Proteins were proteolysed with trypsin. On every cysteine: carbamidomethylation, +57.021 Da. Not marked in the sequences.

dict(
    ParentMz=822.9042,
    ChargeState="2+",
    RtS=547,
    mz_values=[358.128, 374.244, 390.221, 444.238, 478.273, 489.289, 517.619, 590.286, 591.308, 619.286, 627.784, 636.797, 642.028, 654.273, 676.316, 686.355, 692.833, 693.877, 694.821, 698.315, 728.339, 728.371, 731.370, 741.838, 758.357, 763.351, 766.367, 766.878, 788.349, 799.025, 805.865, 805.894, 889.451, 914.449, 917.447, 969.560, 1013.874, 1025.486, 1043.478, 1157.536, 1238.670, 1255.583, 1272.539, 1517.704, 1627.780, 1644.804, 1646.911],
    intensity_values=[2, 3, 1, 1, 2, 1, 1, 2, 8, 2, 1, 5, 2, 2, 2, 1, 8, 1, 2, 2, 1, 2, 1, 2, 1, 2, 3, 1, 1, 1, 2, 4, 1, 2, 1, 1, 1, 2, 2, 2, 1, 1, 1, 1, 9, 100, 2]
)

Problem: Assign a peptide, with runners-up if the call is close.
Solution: IFINNEWHNSVSGK [99%]

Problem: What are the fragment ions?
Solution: {"1644.804": "precursor", "591.308": "y6", "692.833": "y12++", "374.244": "b3", "766.367": "y13++", "914.449": "y8", "619.286": "b10-H2O++", "1157.536": "y10", "728.371": "y7", "1043.478": "y9", "1025.486": "y9-H2O", "627.784": "y11-NH3++", "731.370": "b6", "1255.583": "b10", "889.451": "a7", "917.447": "b7"}

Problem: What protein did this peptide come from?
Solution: Aldehyde dehydrogenase 1A1 (Aldh1a1, P24549), residues 23 to 36.